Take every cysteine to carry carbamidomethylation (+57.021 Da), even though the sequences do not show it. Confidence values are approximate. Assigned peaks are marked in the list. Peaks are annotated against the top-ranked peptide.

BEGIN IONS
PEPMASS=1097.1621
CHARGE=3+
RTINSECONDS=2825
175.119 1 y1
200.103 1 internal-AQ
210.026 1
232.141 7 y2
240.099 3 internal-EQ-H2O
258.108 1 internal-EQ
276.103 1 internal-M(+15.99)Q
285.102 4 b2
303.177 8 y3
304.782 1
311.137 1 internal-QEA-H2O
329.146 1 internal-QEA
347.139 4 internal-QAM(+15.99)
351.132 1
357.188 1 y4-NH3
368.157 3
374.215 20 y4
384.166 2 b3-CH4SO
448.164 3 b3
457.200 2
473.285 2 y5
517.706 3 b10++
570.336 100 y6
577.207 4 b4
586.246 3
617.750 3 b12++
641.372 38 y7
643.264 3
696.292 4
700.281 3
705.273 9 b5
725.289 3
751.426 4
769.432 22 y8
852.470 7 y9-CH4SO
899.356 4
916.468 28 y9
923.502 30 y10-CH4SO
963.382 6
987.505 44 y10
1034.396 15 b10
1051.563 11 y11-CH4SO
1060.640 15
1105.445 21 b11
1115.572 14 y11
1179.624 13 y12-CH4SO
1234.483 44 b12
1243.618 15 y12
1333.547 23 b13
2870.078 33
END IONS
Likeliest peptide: M(+15.99)HYEQGGSGAAEVEQQQEAQQAM(+15.99)QAPVAAGR
Estimated confidence: 98%
Next best: n/a
Mods: oxidation on M1 and oxidation on M23
Elemental formula: C133H209N43O51S2
Mass error: +3.7 ppm
Explained intensity: 85%
Bond coverage: 20 of 30
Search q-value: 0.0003
Taxon: Chlamydomonas reinhardtii

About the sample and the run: Sample origin: Chlamydomonas reinhardtii. Recorded for this sample: material: isolated lipid droplets; treatment: nitrogen starvation; genotype: abhd1-1 knockout. The digestion used trypsin. Instrument of acquisition: Q Exactive HF.